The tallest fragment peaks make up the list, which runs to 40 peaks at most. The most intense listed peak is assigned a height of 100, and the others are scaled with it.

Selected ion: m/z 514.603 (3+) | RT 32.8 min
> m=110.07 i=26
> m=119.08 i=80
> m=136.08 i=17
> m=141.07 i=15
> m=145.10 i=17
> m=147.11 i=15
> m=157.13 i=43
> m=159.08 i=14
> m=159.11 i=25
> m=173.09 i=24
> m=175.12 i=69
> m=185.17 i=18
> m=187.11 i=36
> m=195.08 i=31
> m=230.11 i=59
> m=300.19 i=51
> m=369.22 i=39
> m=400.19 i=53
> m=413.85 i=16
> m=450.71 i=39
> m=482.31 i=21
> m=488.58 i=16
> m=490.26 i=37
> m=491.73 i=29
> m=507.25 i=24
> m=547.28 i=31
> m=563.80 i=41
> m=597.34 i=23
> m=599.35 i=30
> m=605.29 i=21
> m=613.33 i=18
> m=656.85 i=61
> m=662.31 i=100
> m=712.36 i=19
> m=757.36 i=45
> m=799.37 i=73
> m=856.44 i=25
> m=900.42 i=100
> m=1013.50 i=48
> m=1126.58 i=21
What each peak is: 110.07 [H immonium] | 159.11 [SV-CO internal] | 175.12 [y1] | 187.11 [SV internal] | 230.11 [b2] | 400.19 [y7++] | 450.71 [y8++] | 490.26 [y4] | 507.25 [y9++] | 563.80 [y10++] | 605.29 [y5] | 613.33 [y11++] | 656.85 [y12++] | 662.31 [y6] | 712.36 [y13-NH3++] | 799.37 [y7] | 900.42 [y8] | 1013.50 [y9] | 1126.58 [y10]
Putative peptide: TQSVLLTHGDSVER
ID confidence: very strong
Runners-up: none found
Neutral mass: 1540.787 Da | Order not fixed by the main ion series: T1-Q2, S11-E13

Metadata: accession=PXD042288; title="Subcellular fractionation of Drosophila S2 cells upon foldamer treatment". Sample from Drosophila melanogaster. The study examines how synthetic foldamers that mimic double-stranded DNA affect the chromatin-bound proteome, with a focus on interference with the origin recognition complex. Drosophila cells were grown with 10 µM foldamer or without foldamer for 48 h, then separated into subcellular fractions for proteomic comparison. Sample conditions: material: cultured cells; medium: Schneider's Drosophila medium; time: 48 h. Proteolysis was carried out with trypsin. MS/MS on Q Exactive HF, fragmentation by HCD.